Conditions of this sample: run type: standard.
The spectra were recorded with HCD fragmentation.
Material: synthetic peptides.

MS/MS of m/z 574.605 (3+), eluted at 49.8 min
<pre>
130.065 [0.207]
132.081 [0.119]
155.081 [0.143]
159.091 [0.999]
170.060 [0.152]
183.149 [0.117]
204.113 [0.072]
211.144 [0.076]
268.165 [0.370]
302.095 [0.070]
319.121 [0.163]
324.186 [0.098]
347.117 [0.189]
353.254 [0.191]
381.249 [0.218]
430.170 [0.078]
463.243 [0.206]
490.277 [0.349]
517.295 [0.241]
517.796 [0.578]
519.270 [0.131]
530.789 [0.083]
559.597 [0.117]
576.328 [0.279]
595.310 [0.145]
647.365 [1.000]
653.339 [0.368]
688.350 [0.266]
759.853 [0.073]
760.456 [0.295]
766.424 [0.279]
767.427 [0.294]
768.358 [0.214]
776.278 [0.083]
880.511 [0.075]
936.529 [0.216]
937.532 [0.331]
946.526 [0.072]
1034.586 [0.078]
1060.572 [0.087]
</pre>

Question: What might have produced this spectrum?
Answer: WC[+57.0215]WENWLAIC[+57.0215]RK
ID confidence: very high, 99%
Other contenders: none

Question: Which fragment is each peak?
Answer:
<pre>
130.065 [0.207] ?
132.081 [0.119] ?
155.081 [0.143] ?
159.091 [0.999] W immonium
170.060 [0.152] ?
183.149 [0.117] ?
204.113 [0.072] ?
211.144 [0.076] ?
268.165 [0.370] ?
302.095 [0.070] ?
319.121 [0.163] a2
324.186 [0.098] y5++
347.117 [0.189] b2
353.254 [0.191] ?
381.249 [0.218] ?
430.170 [0.078] internal WEN
463.243 [0.206] y3
490.277 [0.349] ?
517.295 [0.241] ?
517.796 [0.578] ?
519.270 [0.131] ?
530.789 [0.083] y8++
559.597 [0.117] ?
576.328 [0.279] y4
595.310 [0.145] y9++
647.365 [1.000] y5
653.339 [0.368] ?
688.350 [0.266] y10++
759.853 [0.073] y11-NH3++
760.456 [0.295] y6
766.424 [0.279] ?
767.427 [0.294] ?
768.358 [0.214] y11++
776.278 [0.083] b5
880.511 [0.075] ?
936.529 [0.216] ?
937.532 [0.331] ?
946.526 [0.072] y7
1034.586 [0.078] ?
1060.572 [0.087] y8
</pre>